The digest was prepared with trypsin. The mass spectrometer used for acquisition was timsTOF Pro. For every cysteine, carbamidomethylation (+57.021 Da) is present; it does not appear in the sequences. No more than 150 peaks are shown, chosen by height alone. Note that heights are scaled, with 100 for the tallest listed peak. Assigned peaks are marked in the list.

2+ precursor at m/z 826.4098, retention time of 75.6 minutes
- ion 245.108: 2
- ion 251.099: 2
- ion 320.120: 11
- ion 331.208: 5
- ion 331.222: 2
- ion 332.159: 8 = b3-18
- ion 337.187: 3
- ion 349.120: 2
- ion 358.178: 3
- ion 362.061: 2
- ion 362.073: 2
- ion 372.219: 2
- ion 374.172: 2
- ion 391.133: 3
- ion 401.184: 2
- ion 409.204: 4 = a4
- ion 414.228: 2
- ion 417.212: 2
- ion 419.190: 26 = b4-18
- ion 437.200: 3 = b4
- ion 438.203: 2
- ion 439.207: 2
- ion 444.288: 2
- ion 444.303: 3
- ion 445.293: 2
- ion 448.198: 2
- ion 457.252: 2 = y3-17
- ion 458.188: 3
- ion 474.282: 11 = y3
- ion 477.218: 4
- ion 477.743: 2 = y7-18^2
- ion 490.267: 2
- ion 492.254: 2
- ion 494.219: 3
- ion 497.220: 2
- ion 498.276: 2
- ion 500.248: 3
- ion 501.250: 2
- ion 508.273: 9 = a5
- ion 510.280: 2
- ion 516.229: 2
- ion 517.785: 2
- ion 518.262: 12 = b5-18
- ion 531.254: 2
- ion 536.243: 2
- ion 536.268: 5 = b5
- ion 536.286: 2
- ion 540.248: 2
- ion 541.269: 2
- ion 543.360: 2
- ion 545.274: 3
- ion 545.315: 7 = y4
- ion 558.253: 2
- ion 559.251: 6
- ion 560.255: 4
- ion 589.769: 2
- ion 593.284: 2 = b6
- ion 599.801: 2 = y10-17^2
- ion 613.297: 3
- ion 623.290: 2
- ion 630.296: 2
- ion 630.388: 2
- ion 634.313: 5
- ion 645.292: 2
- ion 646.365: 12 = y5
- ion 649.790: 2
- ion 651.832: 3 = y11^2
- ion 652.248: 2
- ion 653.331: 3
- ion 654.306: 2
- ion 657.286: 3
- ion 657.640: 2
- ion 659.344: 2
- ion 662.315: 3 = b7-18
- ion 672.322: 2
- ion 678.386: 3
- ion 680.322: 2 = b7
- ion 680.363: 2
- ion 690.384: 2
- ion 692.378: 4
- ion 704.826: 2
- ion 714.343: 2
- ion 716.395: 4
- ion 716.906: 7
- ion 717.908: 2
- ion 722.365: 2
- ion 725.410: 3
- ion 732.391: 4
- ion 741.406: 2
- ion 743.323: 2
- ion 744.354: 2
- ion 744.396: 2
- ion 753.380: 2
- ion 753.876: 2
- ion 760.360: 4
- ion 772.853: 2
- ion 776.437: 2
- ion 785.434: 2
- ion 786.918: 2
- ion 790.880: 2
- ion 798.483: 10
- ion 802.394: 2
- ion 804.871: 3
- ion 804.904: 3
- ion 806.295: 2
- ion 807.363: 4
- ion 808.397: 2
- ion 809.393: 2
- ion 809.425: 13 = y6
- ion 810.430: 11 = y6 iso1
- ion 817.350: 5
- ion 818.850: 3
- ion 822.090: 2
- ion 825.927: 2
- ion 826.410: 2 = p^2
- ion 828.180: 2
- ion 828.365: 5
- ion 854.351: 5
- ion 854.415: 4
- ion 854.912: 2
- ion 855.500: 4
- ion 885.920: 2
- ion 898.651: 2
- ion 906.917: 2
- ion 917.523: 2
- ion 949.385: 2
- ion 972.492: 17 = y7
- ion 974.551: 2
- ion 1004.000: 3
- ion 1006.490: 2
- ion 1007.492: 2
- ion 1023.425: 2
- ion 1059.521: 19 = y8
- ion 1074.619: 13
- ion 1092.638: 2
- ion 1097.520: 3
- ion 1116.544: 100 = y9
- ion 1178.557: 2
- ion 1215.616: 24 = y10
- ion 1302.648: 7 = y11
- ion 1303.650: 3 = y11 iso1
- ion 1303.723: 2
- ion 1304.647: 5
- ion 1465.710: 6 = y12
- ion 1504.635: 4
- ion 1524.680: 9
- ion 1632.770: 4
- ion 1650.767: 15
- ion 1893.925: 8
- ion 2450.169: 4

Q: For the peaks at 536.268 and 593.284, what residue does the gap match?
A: Measured gap 57.016 versus residue mass 57.021: a match to glycine (G).

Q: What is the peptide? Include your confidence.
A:
  VSYSVGSYYTAWIR (confidence 99%)

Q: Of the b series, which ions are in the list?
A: b4, b5, b6 and b7.

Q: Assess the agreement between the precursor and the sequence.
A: The error is +0.5 ppm, given a calculated m/z of 826.4094.